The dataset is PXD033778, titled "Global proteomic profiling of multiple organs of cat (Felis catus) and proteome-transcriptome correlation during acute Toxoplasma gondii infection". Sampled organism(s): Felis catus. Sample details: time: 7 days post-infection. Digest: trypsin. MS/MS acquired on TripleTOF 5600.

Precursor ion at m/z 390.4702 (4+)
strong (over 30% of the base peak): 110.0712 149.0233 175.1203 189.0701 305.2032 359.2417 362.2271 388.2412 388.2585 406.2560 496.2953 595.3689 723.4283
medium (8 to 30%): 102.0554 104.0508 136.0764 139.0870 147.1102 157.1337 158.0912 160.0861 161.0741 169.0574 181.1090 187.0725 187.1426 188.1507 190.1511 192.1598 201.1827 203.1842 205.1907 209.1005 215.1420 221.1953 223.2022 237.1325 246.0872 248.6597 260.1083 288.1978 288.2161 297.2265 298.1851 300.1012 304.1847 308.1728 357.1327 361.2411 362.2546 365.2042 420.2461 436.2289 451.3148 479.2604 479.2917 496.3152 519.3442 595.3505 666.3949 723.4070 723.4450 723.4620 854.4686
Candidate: [+304.2054]-TLEGMGAVHALR
Match confidence: 99%
Modifications: an iTRAQ 8-plex tag on the N-terminus
Elemental formula: C60[13C]7H115N20[15N]O19S
Calculated monoisotopic mass: 1557.8604 Da
Precursor mass error: -5.6 ppm
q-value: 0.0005
Observed mass: 1557.852 Da
Order not fixed by the main ion series: E3-G4
Marked peaks: imm E 102.0554; imm M 104.0508; imm H 110.0712; y1-NH3 158.0912; y1 175.1203; internal-MGA 260.1083; y2 288.1978; y5^2 298.1851; internal-AVH 308.1728; y3 359.2417; b1 406.2560; y4 496.2953; b2 519.3442; y5 595.3689; y6 666.3949; y7 723.4283; y8 854.4686